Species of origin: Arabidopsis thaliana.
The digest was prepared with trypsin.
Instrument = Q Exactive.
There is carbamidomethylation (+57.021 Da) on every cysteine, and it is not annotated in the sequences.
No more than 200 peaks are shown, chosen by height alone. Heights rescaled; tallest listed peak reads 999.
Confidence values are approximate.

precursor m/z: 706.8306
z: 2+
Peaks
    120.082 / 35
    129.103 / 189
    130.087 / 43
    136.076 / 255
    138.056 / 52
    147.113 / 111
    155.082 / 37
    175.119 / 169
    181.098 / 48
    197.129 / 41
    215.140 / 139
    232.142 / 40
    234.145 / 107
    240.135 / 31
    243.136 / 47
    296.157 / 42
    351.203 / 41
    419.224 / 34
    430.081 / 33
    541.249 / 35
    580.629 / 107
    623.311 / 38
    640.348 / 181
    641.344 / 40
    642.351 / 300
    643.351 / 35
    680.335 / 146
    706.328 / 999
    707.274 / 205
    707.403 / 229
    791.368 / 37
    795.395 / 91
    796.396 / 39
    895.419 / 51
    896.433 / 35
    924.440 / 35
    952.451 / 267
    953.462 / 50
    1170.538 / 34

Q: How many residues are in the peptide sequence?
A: 14 residues.

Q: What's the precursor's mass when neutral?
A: Multiplying (m/z − 1.00728) by 2 gives a neutral mass of 1411.647 Da.

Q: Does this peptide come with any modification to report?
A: Yes, the peptide is modified: oxidation on M4.

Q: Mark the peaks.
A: 147.11 y1, 234.15 y2, 419.22 y4, 623.31 y6, 680.34 y7, 895.42 y9, 952.45 y10, 1170.54 y12, 243.14 b2, 129.10 y1-H2O, 130.09 y1-NH3, 791.37 y8-NH3, 541.25 y11-H2O++, 296.16 b3-H2O, 215.14 a2, 120.08 imm F, 953.46 y10 isotope

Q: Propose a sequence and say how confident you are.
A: ELAM(ox)GSQGGFGQSK
Confidence in the match: 99%
Other contenders: none found

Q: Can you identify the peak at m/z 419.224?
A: m/z: 419.224 | Ion: y4 | Description: the last 4 residues (GQSK), charge 1+

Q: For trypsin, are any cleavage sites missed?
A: No, none.

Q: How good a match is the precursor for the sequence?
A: The error is +4.6 ppm, given a calculated m/z of 706.8274.